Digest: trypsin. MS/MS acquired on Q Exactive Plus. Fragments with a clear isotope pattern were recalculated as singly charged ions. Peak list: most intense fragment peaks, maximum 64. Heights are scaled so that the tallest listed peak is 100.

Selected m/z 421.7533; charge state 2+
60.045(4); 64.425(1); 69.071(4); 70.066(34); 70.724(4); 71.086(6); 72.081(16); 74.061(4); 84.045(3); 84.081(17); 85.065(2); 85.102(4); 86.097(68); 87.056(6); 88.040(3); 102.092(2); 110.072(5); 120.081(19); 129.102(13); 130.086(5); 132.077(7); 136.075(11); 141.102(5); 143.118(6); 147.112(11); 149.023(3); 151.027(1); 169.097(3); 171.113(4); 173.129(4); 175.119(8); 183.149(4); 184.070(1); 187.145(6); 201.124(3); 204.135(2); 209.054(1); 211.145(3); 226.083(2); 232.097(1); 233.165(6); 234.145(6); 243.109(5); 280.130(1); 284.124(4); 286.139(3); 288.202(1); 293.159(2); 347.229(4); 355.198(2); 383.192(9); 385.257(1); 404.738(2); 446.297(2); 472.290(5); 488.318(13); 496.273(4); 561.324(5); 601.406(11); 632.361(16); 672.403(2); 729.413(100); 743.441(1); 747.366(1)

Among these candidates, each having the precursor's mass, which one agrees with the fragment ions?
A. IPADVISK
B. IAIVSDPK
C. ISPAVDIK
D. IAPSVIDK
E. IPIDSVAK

Candidate A. Matched b and y ions stand at 9 for A, 2 for B, 3 for C, 3 for D and 4 for E.

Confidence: 99%
Fragment matches: y7 (729.413) | immonium L/I (86.097) | immonium P (70.066) | immonium K-NH3 (84.081) | y6 (632.361) | immonium V (72.081) | y1-H2O (129.102) | y1 (147.112) | internal-PADV (383.192) | y2 (234.145) | y1-NH3 (130.086) | y5 (561.324) | internal-PA-CO (141.102) | immonium S (60.045) | internal-PAD (284.124) | internal-IS-CO (173.129) | a2 (183.149) | b5 (496.273) | y3 (347.229) | b2 (211.145) | immonium D (88.040) | internal-PA (169.097) | internal-IS (201.124) | internal-ADV (286.139) | y4 (446.297)